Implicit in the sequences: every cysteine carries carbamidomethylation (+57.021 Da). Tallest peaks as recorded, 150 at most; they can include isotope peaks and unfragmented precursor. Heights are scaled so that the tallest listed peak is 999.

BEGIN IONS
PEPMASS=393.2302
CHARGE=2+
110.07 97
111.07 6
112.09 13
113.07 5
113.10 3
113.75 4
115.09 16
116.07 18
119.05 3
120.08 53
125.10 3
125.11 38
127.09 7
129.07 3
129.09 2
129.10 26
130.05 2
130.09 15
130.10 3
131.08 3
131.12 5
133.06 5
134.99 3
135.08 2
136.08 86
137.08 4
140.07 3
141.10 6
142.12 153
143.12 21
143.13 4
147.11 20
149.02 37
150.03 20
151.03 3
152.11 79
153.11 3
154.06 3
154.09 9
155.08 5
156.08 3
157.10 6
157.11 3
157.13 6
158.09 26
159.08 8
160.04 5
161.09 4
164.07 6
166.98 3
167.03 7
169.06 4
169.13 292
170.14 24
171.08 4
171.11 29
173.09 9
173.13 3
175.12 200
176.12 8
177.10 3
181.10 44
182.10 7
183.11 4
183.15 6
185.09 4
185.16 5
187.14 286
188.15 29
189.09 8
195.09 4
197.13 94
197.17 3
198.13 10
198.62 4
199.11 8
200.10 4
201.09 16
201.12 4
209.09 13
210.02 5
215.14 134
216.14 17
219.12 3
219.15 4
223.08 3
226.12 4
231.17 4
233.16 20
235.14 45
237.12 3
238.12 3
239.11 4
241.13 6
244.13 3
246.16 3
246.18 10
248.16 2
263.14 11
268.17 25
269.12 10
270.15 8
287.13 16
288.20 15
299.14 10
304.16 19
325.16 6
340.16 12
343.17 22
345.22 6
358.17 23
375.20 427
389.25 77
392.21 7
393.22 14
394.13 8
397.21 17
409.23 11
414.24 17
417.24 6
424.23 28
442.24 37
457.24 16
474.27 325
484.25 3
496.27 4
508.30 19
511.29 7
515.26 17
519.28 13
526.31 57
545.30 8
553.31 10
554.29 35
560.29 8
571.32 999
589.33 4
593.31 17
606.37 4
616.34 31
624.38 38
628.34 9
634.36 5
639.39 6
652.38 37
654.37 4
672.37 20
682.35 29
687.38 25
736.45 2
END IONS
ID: LTPVAER
Assignment confidence: 0.99
Other contenders: none
PTMs: none
Molecular formula: C34H60N10O11
Calculated monoisotopic mass: 784.4443 Da
Mass error: +2.0 ppm
Explained intensity: 59%
Precursor neutral mass: 784.446 Da
Residues whose order the peaks leave open: none
Fragment annotation: imm(R-NH3) at 112.09; int VA-CO at 143.12; y_1-H2O at 157.11; y_1-NH3 at 158.09; int VA at 171.11; int AE-CO at 173.09; y_1 at 175.12; y_1 M+1 at 176.12; int TP-H2O at 181.10; int TP-H2O M+1 at 182.10; a_2 at 187.14; a_2 M+1 at 188.15; b_2-H2O at 197.13; b_2-H2O M+1 at 198.13; int TP at 199.11; int AE at 201.09; b_2 at 215.14; b_2 M+1 at 216.14; int PVA at 268.17; y_2-NH3 at 287.13; y_2 at 304.16; y_3-NH3 at 358.17; y_3 at 375.20; int PVAE at 397.21; y_4-NH3 at 457.24; y_4 at 474.27; y_5-H2O at 553.31; y_5-NH3 at 554.29; y_5 at 571.32; y_6 at 672.37

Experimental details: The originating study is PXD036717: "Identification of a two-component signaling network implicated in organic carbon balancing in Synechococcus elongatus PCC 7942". The material is from Synechococcus elongatus PCC 7942 = FACHB-805. Experimental condition: strain: PCC 7942; material: cells; genotype: sucrose export strain (CscB-SPS); extract: streptavidin-enriched biotinylated proteins; comparison: ManS-APEX2 bait versus parent strain without fusion. Protease: trypsin. Instrument: Q Exactive. Multiply charged fragments may be listed at their singly charged m/z, since the data were charge-deconvoluted.